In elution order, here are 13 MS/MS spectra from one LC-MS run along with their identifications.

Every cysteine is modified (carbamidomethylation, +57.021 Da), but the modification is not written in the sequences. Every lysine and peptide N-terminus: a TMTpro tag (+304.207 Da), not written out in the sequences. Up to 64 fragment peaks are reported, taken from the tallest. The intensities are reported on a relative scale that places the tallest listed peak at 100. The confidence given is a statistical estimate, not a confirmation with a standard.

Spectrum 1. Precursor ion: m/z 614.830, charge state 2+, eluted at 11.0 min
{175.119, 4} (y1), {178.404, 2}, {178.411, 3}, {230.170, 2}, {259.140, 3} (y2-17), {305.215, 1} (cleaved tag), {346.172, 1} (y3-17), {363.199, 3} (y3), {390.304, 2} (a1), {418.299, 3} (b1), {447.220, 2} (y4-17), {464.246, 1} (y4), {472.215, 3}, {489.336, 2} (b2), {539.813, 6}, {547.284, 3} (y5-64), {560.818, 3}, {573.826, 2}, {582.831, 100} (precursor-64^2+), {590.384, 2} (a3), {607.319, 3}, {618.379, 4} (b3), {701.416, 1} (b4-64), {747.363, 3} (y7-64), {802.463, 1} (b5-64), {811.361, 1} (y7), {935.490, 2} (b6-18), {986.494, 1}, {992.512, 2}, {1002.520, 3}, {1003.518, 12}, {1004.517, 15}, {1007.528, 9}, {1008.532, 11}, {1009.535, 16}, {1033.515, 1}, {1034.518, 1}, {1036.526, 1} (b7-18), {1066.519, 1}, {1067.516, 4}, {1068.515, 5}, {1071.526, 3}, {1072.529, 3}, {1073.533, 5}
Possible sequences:
* LAEM[Oxidation]TSTR (highly likely, 90%)

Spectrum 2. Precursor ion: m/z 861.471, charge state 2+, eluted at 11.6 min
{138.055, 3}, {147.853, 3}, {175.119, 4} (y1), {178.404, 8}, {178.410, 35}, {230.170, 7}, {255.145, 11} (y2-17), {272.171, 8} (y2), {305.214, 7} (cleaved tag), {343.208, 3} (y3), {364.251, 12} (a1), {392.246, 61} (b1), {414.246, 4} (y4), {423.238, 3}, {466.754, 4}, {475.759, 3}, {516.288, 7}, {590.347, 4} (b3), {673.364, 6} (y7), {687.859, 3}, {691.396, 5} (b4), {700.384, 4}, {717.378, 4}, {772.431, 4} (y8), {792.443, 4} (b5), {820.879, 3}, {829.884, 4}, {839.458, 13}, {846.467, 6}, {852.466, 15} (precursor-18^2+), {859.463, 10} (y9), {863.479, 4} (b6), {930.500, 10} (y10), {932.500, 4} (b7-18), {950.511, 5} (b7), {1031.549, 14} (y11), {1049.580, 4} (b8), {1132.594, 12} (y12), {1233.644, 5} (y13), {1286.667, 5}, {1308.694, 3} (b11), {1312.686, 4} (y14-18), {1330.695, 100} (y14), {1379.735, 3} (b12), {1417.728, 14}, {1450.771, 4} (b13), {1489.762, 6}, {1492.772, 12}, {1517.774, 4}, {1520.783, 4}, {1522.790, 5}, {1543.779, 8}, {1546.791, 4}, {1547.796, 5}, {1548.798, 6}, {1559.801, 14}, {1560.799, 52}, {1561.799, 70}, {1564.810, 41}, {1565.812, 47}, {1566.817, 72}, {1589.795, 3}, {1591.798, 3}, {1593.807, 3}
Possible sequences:
* SPTTTASVSATAAPR (almost certain, 99%)

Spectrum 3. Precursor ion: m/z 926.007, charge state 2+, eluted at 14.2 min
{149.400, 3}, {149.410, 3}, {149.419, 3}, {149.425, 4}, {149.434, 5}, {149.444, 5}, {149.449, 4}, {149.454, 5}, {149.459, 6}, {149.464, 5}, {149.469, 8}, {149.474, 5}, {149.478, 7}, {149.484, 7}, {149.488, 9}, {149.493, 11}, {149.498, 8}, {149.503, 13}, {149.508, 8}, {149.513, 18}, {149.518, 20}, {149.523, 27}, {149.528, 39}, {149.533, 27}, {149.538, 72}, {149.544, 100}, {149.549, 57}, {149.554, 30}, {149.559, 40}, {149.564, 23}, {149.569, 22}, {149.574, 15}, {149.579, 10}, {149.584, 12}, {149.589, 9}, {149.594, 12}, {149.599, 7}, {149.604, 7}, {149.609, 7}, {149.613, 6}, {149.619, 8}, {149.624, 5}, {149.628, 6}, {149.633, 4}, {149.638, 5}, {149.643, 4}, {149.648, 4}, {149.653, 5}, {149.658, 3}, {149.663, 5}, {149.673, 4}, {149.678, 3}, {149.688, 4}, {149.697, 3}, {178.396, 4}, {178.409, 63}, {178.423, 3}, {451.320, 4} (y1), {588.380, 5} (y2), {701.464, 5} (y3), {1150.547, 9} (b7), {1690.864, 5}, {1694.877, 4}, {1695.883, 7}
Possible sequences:
* NCSQLQDLHK (highly likely, 90%)

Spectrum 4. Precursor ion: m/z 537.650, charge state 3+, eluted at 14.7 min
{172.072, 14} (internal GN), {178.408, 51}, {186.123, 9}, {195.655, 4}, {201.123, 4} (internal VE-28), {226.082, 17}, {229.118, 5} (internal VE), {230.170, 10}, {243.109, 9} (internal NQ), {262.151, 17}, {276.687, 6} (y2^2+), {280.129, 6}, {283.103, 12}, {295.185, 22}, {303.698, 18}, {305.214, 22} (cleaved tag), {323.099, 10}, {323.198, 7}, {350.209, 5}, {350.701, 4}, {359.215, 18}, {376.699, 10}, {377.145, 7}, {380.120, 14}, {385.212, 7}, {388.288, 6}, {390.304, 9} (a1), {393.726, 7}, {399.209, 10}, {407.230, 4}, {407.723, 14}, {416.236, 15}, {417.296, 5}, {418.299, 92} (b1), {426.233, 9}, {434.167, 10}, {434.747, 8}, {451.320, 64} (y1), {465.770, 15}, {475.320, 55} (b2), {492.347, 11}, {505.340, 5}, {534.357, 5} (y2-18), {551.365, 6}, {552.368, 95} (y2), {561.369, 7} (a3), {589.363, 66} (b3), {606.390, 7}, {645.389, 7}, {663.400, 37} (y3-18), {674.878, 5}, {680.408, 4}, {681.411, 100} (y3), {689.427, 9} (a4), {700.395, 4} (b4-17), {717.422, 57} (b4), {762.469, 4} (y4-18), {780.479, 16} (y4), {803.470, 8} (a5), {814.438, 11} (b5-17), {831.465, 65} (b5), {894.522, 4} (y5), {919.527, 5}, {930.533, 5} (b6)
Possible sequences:
* LGNQNVETK (almost certain, 99%)

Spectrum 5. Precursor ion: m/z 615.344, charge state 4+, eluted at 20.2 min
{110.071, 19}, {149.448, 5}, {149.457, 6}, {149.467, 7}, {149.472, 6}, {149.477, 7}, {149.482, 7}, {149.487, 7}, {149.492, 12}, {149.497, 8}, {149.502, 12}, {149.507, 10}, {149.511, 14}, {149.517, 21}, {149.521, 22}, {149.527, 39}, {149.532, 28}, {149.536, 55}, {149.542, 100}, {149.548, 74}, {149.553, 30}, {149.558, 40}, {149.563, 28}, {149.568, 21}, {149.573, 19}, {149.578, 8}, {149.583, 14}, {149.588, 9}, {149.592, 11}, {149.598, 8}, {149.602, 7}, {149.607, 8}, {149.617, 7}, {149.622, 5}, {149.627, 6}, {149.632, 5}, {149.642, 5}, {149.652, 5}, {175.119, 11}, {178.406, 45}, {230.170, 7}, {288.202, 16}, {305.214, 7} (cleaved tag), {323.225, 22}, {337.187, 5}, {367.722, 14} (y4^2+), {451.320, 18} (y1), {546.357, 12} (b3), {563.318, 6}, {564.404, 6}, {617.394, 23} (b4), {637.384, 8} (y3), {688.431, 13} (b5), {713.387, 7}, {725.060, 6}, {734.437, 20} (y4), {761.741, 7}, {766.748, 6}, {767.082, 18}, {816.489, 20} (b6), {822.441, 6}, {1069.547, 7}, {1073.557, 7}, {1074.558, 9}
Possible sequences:
* AGLAAQPPAASQGAQTPGEK (highly likely, 90%)

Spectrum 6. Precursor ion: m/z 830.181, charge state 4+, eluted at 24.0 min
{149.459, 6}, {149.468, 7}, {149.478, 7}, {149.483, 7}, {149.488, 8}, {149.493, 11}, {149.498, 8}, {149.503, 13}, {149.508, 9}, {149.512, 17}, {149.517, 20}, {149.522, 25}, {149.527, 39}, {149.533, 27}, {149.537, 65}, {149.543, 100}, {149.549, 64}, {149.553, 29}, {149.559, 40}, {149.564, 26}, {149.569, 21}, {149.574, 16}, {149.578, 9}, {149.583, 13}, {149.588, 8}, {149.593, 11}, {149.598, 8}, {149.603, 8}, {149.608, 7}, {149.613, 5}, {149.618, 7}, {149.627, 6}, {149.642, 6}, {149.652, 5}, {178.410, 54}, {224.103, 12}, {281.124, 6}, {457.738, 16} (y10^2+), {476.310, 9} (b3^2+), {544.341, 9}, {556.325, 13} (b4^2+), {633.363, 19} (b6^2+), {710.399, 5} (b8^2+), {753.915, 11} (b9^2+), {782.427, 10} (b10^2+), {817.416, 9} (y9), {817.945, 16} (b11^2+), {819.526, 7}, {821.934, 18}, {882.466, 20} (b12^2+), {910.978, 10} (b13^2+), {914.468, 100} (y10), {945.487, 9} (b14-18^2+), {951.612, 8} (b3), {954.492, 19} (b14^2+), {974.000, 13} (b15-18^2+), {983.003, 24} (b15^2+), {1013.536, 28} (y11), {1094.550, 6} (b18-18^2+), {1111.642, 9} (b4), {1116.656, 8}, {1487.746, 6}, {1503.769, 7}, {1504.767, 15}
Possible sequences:
* KVDCPGPGSGAEGSGPGSVVPGSSGVGTPR (highly likely, 90%)

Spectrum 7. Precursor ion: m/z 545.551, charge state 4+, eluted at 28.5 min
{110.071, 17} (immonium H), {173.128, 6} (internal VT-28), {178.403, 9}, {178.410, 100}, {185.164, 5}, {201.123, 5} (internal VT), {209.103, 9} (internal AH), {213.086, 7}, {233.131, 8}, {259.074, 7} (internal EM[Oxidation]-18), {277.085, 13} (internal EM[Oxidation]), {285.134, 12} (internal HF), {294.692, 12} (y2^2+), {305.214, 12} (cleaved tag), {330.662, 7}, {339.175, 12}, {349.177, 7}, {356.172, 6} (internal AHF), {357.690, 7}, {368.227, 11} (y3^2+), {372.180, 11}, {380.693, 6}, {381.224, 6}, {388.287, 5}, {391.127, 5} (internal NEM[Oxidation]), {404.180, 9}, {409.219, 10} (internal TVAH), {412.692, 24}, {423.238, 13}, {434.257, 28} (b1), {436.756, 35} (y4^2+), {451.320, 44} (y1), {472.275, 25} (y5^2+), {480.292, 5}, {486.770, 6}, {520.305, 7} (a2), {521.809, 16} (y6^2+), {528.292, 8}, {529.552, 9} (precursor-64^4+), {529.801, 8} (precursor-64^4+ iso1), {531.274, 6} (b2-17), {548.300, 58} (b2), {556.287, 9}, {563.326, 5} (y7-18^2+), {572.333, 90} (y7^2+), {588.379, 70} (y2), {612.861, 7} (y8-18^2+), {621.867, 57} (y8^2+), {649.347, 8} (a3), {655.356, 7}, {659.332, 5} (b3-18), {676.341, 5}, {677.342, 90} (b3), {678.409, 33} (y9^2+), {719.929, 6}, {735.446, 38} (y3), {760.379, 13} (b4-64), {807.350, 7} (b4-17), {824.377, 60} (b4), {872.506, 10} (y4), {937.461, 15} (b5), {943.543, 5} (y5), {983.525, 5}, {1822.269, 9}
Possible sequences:
* ENEM[Oxidation]LVTVAHFHK (almost certain, 99%)

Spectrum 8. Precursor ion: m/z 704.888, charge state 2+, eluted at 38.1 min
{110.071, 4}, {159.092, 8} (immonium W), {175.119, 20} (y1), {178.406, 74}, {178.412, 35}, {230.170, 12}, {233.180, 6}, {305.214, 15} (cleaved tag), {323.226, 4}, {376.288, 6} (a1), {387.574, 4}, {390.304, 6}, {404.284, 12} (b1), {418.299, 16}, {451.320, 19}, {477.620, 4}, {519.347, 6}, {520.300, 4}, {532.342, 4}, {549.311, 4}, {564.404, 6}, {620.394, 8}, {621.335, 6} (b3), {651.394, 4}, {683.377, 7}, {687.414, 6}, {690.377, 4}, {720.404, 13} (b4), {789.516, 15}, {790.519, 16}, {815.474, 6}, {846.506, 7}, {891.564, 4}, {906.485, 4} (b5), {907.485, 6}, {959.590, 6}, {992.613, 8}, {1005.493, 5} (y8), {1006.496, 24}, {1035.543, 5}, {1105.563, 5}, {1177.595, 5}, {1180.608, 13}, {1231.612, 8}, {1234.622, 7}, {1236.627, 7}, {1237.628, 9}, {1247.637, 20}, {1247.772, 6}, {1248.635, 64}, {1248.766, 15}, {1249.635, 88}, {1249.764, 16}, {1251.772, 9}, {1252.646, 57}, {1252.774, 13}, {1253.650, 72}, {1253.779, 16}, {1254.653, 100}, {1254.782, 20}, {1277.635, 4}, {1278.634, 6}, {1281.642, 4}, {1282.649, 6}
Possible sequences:
* VGCVWQTVR (highly likely, 90%)

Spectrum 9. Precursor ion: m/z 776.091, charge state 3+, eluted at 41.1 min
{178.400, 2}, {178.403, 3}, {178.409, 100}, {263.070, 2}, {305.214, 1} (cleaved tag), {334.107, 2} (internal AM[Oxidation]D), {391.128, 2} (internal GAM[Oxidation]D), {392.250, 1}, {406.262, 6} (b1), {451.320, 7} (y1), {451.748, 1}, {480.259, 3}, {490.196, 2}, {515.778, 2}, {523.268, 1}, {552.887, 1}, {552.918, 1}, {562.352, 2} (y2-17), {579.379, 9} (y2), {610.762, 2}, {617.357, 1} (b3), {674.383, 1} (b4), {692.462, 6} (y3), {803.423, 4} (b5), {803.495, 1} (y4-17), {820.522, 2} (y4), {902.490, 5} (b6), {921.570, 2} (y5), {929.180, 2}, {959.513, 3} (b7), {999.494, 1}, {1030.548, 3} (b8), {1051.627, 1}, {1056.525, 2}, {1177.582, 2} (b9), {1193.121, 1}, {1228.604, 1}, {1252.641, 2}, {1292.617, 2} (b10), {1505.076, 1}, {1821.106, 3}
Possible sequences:
* TPNGEVGAM[Oxidation]DLTQLQK (almost certain, 99%)

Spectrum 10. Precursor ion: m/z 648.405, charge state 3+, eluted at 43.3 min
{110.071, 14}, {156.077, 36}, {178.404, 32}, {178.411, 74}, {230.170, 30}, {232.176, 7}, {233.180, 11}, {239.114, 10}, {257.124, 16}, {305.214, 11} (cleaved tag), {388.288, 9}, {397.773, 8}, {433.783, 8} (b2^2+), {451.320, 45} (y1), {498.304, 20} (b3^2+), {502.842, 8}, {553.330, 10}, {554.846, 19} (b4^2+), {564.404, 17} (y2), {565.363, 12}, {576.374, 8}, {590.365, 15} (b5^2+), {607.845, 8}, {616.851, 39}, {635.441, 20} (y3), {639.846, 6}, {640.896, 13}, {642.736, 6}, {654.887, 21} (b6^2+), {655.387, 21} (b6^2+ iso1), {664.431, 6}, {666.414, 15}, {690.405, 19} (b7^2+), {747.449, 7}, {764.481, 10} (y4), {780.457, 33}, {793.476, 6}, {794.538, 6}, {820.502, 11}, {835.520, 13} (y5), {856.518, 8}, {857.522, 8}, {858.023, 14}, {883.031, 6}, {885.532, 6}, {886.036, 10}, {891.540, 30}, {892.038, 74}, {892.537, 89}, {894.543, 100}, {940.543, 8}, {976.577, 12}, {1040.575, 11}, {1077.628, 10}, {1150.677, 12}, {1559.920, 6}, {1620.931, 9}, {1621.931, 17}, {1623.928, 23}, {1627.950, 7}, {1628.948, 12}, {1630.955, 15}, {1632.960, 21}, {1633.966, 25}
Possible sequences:
* KEELAEALK (almost certain, 99%)
Likely also present: GKPIFEVNK, charge 3, m/z 648.74; its peaks: y2 565.363, y3 664.431, y4 793.476, b2 794.538, y5 940.543, y7 1150.677

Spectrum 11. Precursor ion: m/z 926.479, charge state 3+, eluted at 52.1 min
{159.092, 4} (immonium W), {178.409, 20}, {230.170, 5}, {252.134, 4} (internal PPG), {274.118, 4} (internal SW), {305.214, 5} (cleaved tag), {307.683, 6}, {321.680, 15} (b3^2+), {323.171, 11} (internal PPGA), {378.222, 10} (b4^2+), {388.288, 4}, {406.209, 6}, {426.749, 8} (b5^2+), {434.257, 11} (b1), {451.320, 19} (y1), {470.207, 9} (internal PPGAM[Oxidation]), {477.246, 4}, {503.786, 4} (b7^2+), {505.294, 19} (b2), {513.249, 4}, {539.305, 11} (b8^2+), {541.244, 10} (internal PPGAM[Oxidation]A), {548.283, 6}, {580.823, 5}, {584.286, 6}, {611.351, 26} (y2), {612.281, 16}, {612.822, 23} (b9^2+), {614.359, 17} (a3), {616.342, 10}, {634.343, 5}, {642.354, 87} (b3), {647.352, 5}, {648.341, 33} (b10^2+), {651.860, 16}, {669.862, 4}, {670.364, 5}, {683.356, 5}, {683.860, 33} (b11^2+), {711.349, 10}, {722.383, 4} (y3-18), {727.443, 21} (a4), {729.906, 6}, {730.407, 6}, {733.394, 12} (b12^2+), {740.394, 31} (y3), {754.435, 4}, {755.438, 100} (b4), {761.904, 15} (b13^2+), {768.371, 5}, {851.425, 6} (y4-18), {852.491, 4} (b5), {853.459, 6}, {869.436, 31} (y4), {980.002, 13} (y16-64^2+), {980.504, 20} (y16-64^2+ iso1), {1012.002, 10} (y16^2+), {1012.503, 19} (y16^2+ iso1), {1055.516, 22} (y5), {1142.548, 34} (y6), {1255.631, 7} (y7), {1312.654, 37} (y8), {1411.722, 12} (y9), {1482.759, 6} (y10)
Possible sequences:
* EAHLPPGAM[Oxidation]AAVGLSWEECK (almost certain, 99%)

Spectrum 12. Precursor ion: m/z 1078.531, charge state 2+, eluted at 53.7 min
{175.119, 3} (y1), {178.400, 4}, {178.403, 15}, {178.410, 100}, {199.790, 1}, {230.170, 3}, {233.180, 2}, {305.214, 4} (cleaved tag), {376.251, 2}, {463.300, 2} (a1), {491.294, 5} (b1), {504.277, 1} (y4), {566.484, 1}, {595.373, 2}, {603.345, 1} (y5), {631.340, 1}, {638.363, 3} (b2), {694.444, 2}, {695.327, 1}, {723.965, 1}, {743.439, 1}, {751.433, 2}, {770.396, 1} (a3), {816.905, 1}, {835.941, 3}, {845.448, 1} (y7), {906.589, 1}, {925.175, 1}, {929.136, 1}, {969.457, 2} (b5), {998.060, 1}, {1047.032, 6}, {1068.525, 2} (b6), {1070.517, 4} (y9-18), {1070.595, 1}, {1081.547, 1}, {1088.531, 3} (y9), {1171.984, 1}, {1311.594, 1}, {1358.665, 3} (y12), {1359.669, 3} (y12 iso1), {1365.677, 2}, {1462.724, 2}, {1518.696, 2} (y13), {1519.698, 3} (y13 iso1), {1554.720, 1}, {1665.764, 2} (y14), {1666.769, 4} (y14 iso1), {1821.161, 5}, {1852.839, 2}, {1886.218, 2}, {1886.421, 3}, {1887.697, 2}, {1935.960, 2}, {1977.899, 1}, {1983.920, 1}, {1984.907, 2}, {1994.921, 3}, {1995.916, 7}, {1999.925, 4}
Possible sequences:
* WFCGNVNEQNVLSER (almost certain, 99%)

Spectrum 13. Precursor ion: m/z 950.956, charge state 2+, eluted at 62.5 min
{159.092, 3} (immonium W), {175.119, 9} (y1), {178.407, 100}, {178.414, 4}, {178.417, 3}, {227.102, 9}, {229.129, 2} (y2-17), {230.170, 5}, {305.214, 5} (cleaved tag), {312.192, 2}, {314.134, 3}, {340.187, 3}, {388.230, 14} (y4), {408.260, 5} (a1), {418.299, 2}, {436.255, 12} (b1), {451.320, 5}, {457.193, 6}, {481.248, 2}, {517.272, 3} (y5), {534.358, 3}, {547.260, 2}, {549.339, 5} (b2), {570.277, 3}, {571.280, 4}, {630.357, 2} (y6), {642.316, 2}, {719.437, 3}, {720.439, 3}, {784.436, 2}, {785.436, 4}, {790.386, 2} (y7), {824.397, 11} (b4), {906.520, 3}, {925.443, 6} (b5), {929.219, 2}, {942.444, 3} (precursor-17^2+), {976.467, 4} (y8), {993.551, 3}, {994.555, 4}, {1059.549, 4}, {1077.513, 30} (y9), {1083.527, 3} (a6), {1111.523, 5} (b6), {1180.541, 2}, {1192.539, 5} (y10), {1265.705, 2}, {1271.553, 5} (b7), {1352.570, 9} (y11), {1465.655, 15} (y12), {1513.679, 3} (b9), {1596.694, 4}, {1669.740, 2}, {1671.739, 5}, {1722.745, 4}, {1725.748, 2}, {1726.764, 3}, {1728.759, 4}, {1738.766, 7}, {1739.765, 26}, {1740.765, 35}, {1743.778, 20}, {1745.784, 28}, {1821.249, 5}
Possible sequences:
* MLCDTWCIEAAAR (almost certain, 99%)

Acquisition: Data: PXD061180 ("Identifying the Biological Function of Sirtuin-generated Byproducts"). The sample was taken from Homo sapiens. Sample details: strain: HCT116; material: cell lysate; extract: soluble fraction after 48-58 °C heat gradient; multiplexed treatments: water control, O-acetyl-ADP-ribose, ADP-ribose, nicotinamide, NAD, AMP (1 mM each). Proteolytic enzyme: trypsin. Which instrument and fragmentation? Orbitrap Fusion Lumos and HCD.